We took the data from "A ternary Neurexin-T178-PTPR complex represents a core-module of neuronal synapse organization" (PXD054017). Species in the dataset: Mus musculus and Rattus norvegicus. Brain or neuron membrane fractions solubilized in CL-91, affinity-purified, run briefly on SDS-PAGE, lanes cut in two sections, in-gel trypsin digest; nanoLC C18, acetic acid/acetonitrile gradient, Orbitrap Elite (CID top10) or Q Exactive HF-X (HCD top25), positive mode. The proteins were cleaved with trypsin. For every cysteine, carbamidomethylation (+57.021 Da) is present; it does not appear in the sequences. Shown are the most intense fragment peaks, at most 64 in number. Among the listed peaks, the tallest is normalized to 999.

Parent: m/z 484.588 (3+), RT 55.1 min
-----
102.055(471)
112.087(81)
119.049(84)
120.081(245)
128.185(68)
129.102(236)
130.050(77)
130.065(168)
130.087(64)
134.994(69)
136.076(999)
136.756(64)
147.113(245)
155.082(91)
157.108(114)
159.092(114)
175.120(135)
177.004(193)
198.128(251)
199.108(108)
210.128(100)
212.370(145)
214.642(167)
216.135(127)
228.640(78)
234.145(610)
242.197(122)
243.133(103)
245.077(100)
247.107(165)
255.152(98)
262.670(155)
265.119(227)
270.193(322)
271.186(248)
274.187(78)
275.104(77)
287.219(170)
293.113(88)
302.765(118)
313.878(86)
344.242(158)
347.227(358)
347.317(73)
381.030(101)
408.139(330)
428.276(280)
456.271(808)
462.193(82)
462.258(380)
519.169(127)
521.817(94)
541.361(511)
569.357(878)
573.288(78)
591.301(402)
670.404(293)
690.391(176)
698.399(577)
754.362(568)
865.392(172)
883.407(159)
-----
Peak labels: y1 at 147.113, y2 at 234.145, y3 at 347.227, y4 at 462.258, y5 at 591.301, y6 at 754.362, y7 at 883.407, b2 at 270.193, b3 at 456.271, b3^2+ at 228.640, b4 at 569.357, b5 at 698.399, y1-H2O at 129.102, y1-NH3 at 130.087, y2-H2O at 216.135, y5-H2O at 573.288, y7-H2O at 865.392, a2 at 242.197, a3 at 428.276, a4 at 541.361, a5 at 670.404, int(LE) at 243.133, int(ED) at 245.077, int(EY-CO) at 265.119, int(EY-H2O) at 275.104, int(EY) at 293.113, int(YED) at 408.139, imm(E) at 102.055, imm(R-NH3) at 112.087, imm(Y) at 136.076, imm(W) at 159.092
Shortlist: {"RLWLEYEDISK": "very strong, 99%"}
Modifications: none | Monoisotopic mass: 1450.7456 Da | Matched intensity: 71% | Backbone bonds with an ion: 9 of 10 | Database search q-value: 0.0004 | Observed mass: 1450.742 Da